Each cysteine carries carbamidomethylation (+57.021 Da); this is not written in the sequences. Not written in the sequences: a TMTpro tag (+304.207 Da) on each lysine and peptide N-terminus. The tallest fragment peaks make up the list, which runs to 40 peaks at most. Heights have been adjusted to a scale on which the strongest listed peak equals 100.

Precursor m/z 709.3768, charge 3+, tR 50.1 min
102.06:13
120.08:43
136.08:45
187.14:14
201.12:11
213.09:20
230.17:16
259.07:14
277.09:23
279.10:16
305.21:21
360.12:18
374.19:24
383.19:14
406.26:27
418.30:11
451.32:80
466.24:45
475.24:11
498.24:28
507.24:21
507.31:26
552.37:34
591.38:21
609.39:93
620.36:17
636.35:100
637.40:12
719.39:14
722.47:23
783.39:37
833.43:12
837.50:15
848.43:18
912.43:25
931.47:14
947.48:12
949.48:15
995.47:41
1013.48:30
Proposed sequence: TTEM(ox)ETIYDLGTK
How sure: 0.99
Other candidates: none in contention
Mods: oxidation on M4
Mass error: -1.1 ppm
Intensity explained: 70%
Bond coverage: 11 of 12
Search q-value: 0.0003
Observed mass: 2125.109 Da
Order taken from the database: I7-Y8
Explained peaks:
102.06:13 <E immonium>
120.08:43 <n/a>
136.08:45 <Y immonium>
187.14:14 <n/a>
201.12:11 <n/a>
213.09:20 <n/a>
230.17:16 <n/a>
259.07:14 <internal EM(ox)-H2O>
277.09:23 <internal EM(ox)>
279.10:16 <internal YD>
305.21:21 <tag ion>
360.12:18 <n/a>
374.19:24 <n/a>
383.19:14 <n/a>
406.26:27 <b1>
418.30:11 <n/a>
451.32:80 <y1>
466.24:45 <n/a>
475.24:11 <n/a>
498.24:28 <n/a>
507.24:21 <internal ETIY>
507.31:26 <b2>
552.37:34 <y2>
591.38:21 <y3-H2O>
609.39:93 <y3>
620.36:17 <n/a>
636.35:100 <b3>
637.40:12 <n/a>
719.39:14 <b4-CH4SO>
722.47:23 <y4>
783.39:37 <b4>
833.43:12 <n/a>
837.50:15 <y5>
848.43:18 <b5-CH4SO>
912.43:25 <b5>
931.47:14 <n/a>
947.48:12 <n/a>
949.48:15 <b6-CH4SO>
995.47:41 <b6-H2O>
1013.48:30 <b6>

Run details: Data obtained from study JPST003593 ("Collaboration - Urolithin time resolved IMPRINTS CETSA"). organism=Homo sapiens. HEK293 cells treated, heat-challenged (IMPRINTS-CETSA), soluble proteins digested, TMT16-labelled, pooled and fractionated offline; fractions analysed by LC-MS/MS on a Q Exactive. Recorded for this sample: strain: HEK293; material: cells; fraction: 8. The digestion used trypsin. Note that the data were acquired on Q Exactive with HCD fragmentation.